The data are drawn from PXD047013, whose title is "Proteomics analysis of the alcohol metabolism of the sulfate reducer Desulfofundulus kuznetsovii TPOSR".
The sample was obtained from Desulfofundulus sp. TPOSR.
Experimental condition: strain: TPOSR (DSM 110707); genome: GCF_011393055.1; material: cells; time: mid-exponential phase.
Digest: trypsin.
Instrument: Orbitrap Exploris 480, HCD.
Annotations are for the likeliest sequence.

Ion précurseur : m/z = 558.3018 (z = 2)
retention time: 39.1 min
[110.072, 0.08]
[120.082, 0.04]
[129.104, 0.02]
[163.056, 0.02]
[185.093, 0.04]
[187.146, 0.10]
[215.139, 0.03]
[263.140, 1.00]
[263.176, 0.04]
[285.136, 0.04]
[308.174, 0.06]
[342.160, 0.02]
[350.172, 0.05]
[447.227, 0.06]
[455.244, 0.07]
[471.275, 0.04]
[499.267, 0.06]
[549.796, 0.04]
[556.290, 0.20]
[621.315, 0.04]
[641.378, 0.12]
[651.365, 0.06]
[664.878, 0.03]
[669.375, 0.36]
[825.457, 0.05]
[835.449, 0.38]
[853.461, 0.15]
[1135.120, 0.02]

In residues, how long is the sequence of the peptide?
A total of 10 residues.

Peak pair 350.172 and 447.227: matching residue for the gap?
Delta = 97.055; match: proline (P) (residue mass 97.053).

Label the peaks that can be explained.
110.072 [imm. H], 120.082 [imm. F], 185.093 [int PS], 187.146 [a2], 215.139 [b2], 263.140 [y2], 285.136 [int FH], 308.174 [int HGL], 342.160 [int FHG], 350.172 [y3], 447.227 [y4], 455.244 [int IFHG], 471.275 [a4], 499.267 [b4], 556.290 [b5], 641.378 [a6], 651.365 [b6-H2O], 669.375 [b6], 835.449 [b8-H2O], 853.461 [b8]

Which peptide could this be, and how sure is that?
1. TIFHGLPSPF, firm

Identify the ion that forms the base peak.
m/z 263.140 is assigned as y2, that is, the last 2 residues (PF), charge 1+.

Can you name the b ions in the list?
b2, b4, b5, b6 and b8.

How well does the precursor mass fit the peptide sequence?
Calculation gives m/z 558.2978, hence an error of +7.1 ppm.